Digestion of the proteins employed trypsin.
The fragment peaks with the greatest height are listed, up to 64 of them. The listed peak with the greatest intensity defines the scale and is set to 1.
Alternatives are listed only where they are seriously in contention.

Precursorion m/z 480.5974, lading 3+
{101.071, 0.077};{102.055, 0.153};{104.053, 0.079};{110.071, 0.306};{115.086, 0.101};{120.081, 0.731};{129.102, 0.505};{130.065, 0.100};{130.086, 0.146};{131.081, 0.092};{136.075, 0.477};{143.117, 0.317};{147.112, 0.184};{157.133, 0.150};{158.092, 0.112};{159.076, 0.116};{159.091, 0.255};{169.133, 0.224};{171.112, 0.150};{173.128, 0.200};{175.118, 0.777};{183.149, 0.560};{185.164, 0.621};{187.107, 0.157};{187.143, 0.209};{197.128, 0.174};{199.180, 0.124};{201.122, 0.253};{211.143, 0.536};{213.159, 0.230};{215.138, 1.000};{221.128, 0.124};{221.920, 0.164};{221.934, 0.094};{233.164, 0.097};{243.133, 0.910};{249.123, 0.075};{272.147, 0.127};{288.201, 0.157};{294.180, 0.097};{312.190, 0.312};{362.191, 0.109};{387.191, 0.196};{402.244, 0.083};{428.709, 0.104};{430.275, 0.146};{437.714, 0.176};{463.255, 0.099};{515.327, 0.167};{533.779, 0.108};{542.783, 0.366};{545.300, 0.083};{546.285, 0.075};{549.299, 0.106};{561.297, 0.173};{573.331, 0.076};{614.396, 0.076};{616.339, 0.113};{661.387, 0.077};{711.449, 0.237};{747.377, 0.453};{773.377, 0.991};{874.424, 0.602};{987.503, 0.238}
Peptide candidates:
* LELPLTPDEKER - high, 99%
Elemental formula: C63H106N16O22; Mass error: +2.5 ppm; Bonds covered: 7 of 11; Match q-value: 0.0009; Neutral mass: 1438.770 Da
Matched peaks:
102.06 immonium E
158.09 y1-NH3
175.12 y1
215.14 a2
243.13 b2
272.15 y4-H2O 2+
294.18 int(PLT-H2O)
312.19 int(PLT)
362.19 y9 3+
387.19 y6 2+
428.71 y7-H2O 2+
437.71 y7 2+
533.78 y9-H2O 2+
542.78 y9 2+
561.30 y4
773.38 y6
874.42 y7
987.50 y8